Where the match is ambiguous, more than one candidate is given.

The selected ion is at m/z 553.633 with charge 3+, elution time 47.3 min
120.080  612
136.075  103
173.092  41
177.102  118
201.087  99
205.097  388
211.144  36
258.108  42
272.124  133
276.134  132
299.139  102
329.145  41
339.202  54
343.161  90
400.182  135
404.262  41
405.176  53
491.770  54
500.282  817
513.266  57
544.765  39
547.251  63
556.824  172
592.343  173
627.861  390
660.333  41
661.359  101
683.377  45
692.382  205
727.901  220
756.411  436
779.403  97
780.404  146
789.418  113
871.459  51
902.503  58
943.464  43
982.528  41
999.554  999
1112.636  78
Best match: FGAEAAIPLQQETRK (99%)
Modified residues: none | Elemental formula: C73H119N21O23 | Calculated monoisotopic mass: 1657.8788 Da | Explained intensity: 88% | Cleavages seen: 11 of 14 | Measured neutral mass: 1657.877 Da | Stretches of unproven order: Q11-E12, T13-K15
What each peak is: 120.080 is imm(F), 173.092 is internal-AE-CO, 177.102 is a2, 201.087 is internal-AE, 205.097 is b2, 211.144 is internal-IP, 258.108 is internal-QE, 272.124 is internal-AEA, 276.134 is b3, 329.145 is internal-GAEA, 339.202 is internal-PLQ, 343.161 is internal-AEAA, 404.262 is y3, 405.176 is b4, 491.770 is y8-NH3++, 500.282 is y8++, 547.251 is b6, 556.824 is y9++, 592.343 is y10++, 627.861 is y11++, 660.333 is b7, 661.359 is y5, 683.377 is y12-H2O++, 692.382 is y12++, 727.901 is y13++, 756.411 is y14++, 789.418 is y6, 902.503 is y7, 982.528 is y8-NH3, 999.554 is y8, 1112.636 is y9

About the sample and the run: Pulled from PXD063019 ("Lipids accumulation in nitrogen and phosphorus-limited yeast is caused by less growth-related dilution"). The study's record names Yarrowia lipolytica and Rhodotorula toruloides. Conditions of this sample: strain: IFO0880; material: cells; method: label-free data-dependent acquisition, Orbitrap Fusion Lumos. The peptides result from digestion with trypsin. Ion dissociation was performed by HCD.